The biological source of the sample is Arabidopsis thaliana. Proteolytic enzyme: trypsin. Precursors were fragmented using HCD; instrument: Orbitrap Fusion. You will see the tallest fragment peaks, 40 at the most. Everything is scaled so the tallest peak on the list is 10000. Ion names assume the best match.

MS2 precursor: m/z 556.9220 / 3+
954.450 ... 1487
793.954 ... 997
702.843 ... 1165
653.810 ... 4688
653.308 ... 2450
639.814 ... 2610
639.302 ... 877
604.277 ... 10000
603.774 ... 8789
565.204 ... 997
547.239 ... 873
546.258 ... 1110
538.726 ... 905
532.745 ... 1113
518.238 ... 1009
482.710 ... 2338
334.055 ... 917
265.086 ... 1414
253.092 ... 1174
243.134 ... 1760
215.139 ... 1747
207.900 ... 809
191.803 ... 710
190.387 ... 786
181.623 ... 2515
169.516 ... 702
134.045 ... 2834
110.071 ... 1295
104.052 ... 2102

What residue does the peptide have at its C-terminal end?
Aspartate, written D.

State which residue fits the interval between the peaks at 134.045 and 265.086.
Spacing 131.041 -> methionine (M), residue mass 131.040.

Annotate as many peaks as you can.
[(134.045, "y1 +D"), (265.086, "y2 +M"), (243.134, "b2 +IE"), (954.450, "b9"), (546.258, "b10 2+ +H"), (603.774, "b11 2+ +D"), (653.308, "b12 2+ +V"), (702.843, "b13 2+ +V"), (215.139, "a2"), (253.092, "internal HD"), (104.052, "Imm-M"), (110.071, "Imm-H"), (604.277, "b11 2+ M+1")]

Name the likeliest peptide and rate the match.
IETGHSDTIHDVVMD (almost certain, 99%)

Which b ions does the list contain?
b2, b9, b10, b11, b12 and b13.

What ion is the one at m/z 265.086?
The ion observed at m/z 265.086 is y2. It represents the last 2 residues (MD), charge 1+.

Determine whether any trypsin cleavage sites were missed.
No site was missed.

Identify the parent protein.
Protein transport protein SEC13 homolog A (SEC13A, Q9SRI1), residues 6 to 20.